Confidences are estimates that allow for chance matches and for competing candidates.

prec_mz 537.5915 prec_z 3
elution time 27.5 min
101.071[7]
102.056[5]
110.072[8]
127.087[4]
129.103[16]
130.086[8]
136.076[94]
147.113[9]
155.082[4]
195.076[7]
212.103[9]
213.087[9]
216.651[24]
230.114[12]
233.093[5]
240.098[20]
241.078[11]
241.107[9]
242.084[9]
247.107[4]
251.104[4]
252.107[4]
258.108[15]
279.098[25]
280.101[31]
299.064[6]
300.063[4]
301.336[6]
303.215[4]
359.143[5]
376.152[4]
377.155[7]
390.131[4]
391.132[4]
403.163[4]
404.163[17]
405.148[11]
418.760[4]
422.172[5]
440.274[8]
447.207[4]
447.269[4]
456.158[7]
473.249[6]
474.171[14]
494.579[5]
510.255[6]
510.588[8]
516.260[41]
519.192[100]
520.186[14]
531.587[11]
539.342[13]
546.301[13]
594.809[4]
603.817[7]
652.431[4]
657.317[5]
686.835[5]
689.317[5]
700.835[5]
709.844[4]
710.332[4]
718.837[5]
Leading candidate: EERLAM[Oxidation]TREMNSK
Confidence: 30%
Close rivals: EERLAMTREM[Oxidation]NSK, probability 25%
These differ only in where the modification sits.
Observed mass: 1609.753 Da
Fragment matches under the best match:
147.113 → y1
494.579 → y12(3+)
689.317 → b11(2+)
129.103 → y1-H2O
130.086 → y1-NH3
241.078 → b2-H2O
102.056 → a1
516.260 → precursor-CH4SO(3+)
531.587 → precursor-H2O(3+)

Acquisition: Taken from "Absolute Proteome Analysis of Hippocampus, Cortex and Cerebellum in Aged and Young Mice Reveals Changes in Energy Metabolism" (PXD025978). Sample from Mus musculus. Conditions of this sample: strain: C57BL/10J; extract: SDS lysate, MED FASP LysC and trypsin digest. Protease used: trypsin. The fragmentation method was HCD, and the measurements were made on Q Exactive HF.